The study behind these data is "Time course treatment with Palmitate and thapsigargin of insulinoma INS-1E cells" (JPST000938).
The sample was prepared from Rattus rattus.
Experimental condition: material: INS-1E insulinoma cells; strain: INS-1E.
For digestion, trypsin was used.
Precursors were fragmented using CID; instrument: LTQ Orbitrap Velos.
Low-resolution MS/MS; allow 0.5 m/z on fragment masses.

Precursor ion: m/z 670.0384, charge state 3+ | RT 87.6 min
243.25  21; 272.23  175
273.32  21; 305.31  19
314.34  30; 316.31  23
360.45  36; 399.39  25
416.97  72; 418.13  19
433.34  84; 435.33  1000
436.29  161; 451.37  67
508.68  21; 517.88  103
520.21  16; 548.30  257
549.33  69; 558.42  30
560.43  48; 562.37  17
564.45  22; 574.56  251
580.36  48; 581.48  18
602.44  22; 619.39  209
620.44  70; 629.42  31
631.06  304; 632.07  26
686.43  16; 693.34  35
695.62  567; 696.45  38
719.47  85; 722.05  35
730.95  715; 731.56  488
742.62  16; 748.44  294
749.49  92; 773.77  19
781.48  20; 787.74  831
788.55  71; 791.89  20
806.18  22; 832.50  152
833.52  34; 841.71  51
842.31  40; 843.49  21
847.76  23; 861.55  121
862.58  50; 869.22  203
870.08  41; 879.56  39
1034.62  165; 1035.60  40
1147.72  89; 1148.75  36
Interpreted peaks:
  272.23 y2
  433.34 b1
  435.33 y3
  436.29 y3 isotope
  517.88 b7^2
  548.30 y4
  549.33 y4 isotope
  574.56 b8^2
  602.44 y5-NH3
  619.39 y5
  631.06 b9^2
  695.62 b10^2
  719.47 b4
  722.05 b11-H2O^2
  730.95 b11^2
  748.44 y6
  749.49 y6 isotope
  787.74 b12^2
  832.50 b5
  833.52 b5 isotope
  861.55 y7
  862.58 y7 isotope
  869.22 b13^2
  1034.62 b7
  1035.60 b7 isotope
  1147.72 b8
  1148.75 b8 isotope
Matches:
1) (+304.21)-QSQAISDLLEAIYPR	high
Modified residues: an iTRAQ 8-plex tag on the N-terminus
Formula: C82[13C]7H146N23[15N]O28
Theoretical neutral mass: 2007.0944 Da
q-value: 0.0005
Protein match: Zinc finger protein 800 (Zfp800, A0A0G2JY61)
Residues: 109-123
Order not shown by the fragments: S2-A4, S6-D7, P14-R15